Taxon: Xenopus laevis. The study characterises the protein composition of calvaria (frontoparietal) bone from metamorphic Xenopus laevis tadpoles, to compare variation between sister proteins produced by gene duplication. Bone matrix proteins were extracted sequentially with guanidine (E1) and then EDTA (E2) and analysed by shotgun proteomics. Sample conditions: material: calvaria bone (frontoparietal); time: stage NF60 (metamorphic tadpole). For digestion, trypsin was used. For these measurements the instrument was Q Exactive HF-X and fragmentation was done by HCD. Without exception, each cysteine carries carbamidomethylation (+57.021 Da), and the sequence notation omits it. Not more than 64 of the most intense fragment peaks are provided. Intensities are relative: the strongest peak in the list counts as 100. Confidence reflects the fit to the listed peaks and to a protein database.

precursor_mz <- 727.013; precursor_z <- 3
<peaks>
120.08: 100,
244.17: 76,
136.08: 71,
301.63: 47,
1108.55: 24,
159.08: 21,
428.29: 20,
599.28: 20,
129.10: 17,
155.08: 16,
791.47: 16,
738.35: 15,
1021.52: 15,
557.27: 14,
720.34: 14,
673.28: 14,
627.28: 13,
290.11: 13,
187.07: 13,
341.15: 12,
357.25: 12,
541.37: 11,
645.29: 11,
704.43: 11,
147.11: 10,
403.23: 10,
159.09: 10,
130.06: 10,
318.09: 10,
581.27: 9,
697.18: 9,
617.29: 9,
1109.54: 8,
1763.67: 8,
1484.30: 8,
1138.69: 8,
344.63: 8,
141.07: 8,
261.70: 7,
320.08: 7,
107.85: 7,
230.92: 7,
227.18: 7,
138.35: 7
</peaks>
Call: DAPGLYGSYFSDDSYIALPK [0.99]
Formula: C101H143N21O33 | Intensity explained: 63% | Bond coverage: 12 of 19 | Specificity: one end was not made by the enzyme | Residues whose order the peaks leave open: D1-A2, P3-G4, L5-Y6, G7-F10
Fragment annotation: imm F = 120.08; y1-H2O = 129.10; imm Y = 136.08; y1 = 147.11; int(PG) = 155.08; a2 = 159.08; b2 = 187.07; y2 = 244.17; int(SDD) = 318.09; b4 = 341.15; y3 = 357.25; y4 = 428.29; y5 = 541.37; b6-H2O = 599.28; b6 = 617.29; y6 = 704.43; y7 = 791.47; y9 = 1021.52; y10 = 1108.55